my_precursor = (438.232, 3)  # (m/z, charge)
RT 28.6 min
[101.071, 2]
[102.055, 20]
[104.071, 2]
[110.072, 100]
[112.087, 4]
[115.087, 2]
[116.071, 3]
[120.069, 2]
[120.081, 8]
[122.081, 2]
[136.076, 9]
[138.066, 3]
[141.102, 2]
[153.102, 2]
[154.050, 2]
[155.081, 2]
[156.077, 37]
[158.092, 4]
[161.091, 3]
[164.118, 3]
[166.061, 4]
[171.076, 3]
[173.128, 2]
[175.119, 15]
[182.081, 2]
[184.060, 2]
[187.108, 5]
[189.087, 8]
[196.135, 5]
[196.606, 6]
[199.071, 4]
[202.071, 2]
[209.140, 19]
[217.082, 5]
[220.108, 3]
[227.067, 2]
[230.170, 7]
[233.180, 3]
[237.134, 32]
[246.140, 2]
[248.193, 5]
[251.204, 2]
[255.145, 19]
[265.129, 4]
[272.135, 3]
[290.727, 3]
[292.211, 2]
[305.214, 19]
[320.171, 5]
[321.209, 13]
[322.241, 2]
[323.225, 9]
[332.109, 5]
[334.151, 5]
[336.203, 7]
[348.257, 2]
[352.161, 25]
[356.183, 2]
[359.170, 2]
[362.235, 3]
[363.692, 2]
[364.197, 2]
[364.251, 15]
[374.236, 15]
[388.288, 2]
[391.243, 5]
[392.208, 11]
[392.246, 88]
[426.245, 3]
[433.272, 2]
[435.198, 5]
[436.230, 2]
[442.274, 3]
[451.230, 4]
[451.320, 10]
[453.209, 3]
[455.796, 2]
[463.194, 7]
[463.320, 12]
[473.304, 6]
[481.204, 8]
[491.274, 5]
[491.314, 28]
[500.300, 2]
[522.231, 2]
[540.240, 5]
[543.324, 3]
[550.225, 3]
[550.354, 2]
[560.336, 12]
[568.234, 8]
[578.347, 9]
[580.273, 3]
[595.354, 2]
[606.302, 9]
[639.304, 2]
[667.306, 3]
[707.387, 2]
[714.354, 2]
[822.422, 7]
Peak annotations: 156.077 -> y1 +H, 255.145 -> y2 +V, 392.208 -> y3 +H, 196.606 -> y3++, 491.274 -> y4 +V, 246.140 -> y4++, 606.302 -> y5 +D, 392.246 -> b1 +[TMTpro]-S, 491.314 -> b2 +V, 578.347 -> b3 +S, 707.387 -> b4 +E, 822.422 -> b5 +D, 138.066 -> y1-H2O, 237.134 -> y2-H2O, 359.170 -> y6-H2O++, 473.304 -> b2-H2O, 560.336 -> b3-H2O, 364.251 -> a1, 463.320 -> a2, 550.354 -> a3, 187.108 -> int(VS), 189.087 -> int(SE-CO), 199.071 -> int(SE-H2O), 217.082 -> int(SE), 332.109 -> int(SED), 336.203 -> int(VHV), 352.161 -> int(DVH), 451.230 -> int(DVHV), 481.204 -> int(EDVH), 102.055 -> imm E, 110.072 -> imm H, 305.214 -> whole tag
Assignment: [TMTpro]-SVSEDVHVH (prob. 0.99)
Modified residues: a TMTpro tag on the N-terminus
Chemical formula: C50[13C]7H90N14[15N]2O19
Bond coverage: 8 of 8
Protein: Acyl-coenzyme A thioesterase 8 (ACOT8, O14734)
Peptide ends: one end was not made by the enzyme

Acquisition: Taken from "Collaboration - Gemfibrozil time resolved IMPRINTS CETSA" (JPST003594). Sample from Homo sapiens. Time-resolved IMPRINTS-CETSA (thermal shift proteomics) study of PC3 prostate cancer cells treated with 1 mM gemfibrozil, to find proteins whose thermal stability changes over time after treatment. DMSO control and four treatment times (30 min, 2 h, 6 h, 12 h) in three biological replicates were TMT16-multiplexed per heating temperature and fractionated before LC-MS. Experimental condition: strain: PC3; fraction: 18. Digestion enzyme: trypsin. Mass spectrometer Q Exactive, fragmentation HCD.